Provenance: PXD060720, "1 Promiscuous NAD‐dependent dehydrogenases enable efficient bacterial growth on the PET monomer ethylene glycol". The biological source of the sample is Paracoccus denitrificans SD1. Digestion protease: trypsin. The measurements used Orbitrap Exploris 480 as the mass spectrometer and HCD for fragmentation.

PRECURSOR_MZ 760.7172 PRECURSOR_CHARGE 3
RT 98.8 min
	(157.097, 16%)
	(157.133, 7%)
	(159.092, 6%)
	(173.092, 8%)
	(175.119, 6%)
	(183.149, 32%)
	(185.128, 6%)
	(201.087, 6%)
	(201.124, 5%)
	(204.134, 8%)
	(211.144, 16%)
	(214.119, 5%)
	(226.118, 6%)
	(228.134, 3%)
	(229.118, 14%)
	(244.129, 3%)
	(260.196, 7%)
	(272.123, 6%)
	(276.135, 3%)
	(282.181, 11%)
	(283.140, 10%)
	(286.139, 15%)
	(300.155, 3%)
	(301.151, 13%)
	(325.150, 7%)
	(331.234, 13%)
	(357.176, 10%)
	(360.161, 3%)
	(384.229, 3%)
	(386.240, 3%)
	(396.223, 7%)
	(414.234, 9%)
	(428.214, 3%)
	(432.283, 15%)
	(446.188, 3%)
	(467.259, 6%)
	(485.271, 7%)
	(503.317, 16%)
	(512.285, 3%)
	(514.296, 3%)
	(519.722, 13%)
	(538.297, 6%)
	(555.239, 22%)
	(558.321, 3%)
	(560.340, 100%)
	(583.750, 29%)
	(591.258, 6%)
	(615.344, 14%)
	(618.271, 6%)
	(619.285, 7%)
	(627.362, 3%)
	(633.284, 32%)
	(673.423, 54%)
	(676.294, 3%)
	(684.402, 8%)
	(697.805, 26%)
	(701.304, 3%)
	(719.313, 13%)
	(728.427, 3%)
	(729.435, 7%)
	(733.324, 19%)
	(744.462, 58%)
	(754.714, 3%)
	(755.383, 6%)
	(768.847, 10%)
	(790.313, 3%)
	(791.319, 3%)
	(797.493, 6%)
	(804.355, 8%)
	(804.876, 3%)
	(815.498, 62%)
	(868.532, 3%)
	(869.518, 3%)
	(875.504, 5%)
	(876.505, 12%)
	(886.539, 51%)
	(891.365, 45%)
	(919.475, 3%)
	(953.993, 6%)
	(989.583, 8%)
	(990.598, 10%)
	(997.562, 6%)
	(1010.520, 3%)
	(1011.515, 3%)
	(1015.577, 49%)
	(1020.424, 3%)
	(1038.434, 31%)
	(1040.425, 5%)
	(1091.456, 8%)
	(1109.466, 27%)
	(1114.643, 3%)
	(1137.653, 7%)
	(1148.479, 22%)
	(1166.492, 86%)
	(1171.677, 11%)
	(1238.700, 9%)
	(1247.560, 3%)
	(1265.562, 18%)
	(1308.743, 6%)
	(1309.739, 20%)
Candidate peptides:
* TPMGGFQGDFAGVEAAALGATAIK: moderate, 75%
* PTMGGFQGDFAGVEAAALGATAIK: very weak, 25%
These differ by one swap of neighbours.
Peaks accounted for for the first candidate:
260.196	y2
331.234	y3
432.283	y4
503.317	y5
560.340	y6
673.423	y7
744.462	y8
815.498	y9
886.539	y10
1015.577	y11
1114.643	y12
1171.677	y13
591.258	b6
719.313	b7
891.365	b9
1038.434	b10
1109.466	b11
1166.492	b12
1265.562	b13
797.493	y9-H2O
868.532	y10-H2O
997.562	y11-H2O
701.304	b7-H2O
1020.424	b10-H2O
1091.456	b11-H2O
1148.479	b12-H2O
1247.560	b13-H2O
754.714	prec-H2O+++
157.097	int GV
157.133	int AL-CO
173.092	int AT
185.128	int AL
201.087	int EA
201.124	int VE-CO
214.119	int AAA
226.118	int ATA-H2O
228.134	int AGV
229.118	int VE
244.129	int ATA
272.123	int EAA
276.135	int FQ
286.139	int GVE
300.155	int VEA
301.151	int GATA
357.176	int AGVE
618.271	int PMGGFQ